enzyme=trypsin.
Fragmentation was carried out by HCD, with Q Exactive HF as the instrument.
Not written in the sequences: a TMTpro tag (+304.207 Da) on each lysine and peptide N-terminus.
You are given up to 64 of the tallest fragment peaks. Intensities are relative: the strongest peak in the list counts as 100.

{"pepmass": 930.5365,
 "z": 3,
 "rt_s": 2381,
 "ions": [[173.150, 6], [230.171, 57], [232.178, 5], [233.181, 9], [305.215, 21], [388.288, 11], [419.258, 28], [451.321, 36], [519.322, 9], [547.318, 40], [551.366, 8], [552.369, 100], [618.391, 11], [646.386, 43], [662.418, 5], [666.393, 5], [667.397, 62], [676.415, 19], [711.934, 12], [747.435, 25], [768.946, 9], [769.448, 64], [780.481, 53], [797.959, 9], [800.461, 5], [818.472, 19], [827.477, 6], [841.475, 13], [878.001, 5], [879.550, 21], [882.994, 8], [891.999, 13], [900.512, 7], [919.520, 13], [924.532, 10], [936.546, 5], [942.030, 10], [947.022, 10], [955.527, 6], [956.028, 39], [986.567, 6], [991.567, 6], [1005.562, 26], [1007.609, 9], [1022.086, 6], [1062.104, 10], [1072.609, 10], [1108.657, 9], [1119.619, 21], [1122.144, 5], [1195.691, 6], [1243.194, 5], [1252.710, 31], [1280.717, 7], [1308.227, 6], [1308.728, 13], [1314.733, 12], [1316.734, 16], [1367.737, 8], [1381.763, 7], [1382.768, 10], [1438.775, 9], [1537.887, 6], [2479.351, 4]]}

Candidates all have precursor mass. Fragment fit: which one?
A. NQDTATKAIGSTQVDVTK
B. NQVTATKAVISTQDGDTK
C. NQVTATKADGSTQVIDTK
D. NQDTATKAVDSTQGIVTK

C: NQVTATKADGSTQVIDTK.

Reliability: almost certain, 99%
Peak identities: 451.321 -> y1, 552.369 -> y2, 667.397 -> y3, 780.481 -> y4, 879.550 -> y5, 1007.609 -> y6, 1108.657 -> y7, 1195.691 -> y8, 1252.710 -> y9, 1367.737 -> y10, 1438.775 -> y11, 986.567 -> y13(2+), 1022.086 -> y14(2+), 1072.609 -> y15(2+), 1122.144 -> y16(2+), 419.258 -> b1, 547.318 -> b2, 646.386 -> b3, 747.435 -> b4, 818.472 -> b5, 919.520 -> b6, 676.415 -> b7(2+), 711.934 -> b8(2+), 1537.887 -> b9, 769.448 -> b9(2+), 797.959 -> b10(2+), 841.475 -> b11(2+), 891.999 -> b12(2+), 956.028 -> b13(2+), 1005.562 -> b14(2+), 1062.104 -> b15(2+), 1119.619 -> b16(2+), 800.461 -> b5-H2O, 882.994 -> b12-H2O(2+), 947.022 -> b13-H2O(2+), 519.322 -> a2, 618.391 -> a3, 924.532 -> p-H2O(3+), 305.215 -> whole tag